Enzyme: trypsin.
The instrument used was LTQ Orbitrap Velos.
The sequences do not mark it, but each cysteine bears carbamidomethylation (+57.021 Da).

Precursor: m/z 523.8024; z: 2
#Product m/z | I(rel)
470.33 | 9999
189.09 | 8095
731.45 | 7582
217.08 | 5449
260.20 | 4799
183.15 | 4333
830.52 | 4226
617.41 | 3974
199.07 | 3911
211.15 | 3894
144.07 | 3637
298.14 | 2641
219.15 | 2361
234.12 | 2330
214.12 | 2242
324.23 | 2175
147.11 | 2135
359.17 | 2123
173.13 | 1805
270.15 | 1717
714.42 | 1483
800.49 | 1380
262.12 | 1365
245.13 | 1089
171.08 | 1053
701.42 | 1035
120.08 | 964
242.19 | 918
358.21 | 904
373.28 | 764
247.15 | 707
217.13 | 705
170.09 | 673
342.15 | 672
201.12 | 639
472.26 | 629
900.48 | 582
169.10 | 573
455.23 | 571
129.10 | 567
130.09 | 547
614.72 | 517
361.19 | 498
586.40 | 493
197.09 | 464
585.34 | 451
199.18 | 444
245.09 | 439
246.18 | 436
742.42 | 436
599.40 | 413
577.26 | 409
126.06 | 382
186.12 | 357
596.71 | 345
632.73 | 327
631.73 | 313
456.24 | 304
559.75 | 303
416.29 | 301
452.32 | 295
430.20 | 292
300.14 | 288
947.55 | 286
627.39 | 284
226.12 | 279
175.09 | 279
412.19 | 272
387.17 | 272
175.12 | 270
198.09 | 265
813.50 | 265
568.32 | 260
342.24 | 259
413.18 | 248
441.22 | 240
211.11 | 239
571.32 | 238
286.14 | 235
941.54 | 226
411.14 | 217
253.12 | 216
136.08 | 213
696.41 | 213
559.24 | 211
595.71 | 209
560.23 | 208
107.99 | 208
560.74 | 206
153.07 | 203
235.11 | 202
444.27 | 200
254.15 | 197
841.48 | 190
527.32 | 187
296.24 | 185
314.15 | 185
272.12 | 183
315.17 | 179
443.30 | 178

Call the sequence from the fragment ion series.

Precursor: m/z 523.8024; charge: 2+; neutral mass: 1045.590 Da.

Stepping through the y ions from the C-terminus, beginning from water plus a proton (19.018):
y1 147.11: +128.09 = K
y2 260.20: +113.09 = L/I
y3 373.28: +113.08 = L/I
y4 470.33: +97.05 = P
y5 617.41: +147.08 = F
y6 731.45: +114.04 = N
y7 830.52: +99.07 = V
Difference between MH+ and the last y ion: 216.08 = possibly D + T, or E + S

Reading from the N-terminal end, the b series starts at a proton (1.007):
b2 217.08: +216.07 = possibly D + T, or E + S
b4 430.20: +213.12 = possibly G + R, or N + V
b5 577.26: +147.06 = F
b ion 900.48: +323.22 = residues not identified by this step
MH+ less water exceeds the last b ion by 128.11, corresponding to K

These steps get as far as <gap 216.07>VNFPLLK, leaving the gaps open. L stands for leucine or isoleucine, which have the same mass.

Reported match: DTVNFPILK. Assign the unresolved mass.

Gap 216.07 -> DT (216.075)
Calculated mass 1045.581 Da; observed 1045.590 Da.

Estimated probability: 0.99
Fragment ions:
120.08  Imm-F
129.10  y1-H2O
130.09  y1-NH3
147.11  y1
173.13  internal-TV-CO
183.15  internal-PI-CO
186.12  internal-VN-CO
189.09  a2
199.07  b2-H2O
201.12  internal-TV
211.15  internal-PI
214.12  internal-VN
217.08  b2
217.13  internal-FP-CO
234.12  internal-NF-CO
242.19  y2-H2O
245.13  internal-FP
260.20  y2
262.12  internal-NF
298.14  b3-H2O
315.17  internal-TVN
324.23  internal-PIL
358.21  internal-FPI
359.17  internal-NFP
361.19  internal-VNF
373.28  y3
412.19  b4-H2O
430.20  b4
452.32  y4-H2O
470.33  y4
472.26  internal-NFPI
577.26  b5
617.41  y5
714.42  y6-NH3
731.45  y6
830.52  y7
900.48  b8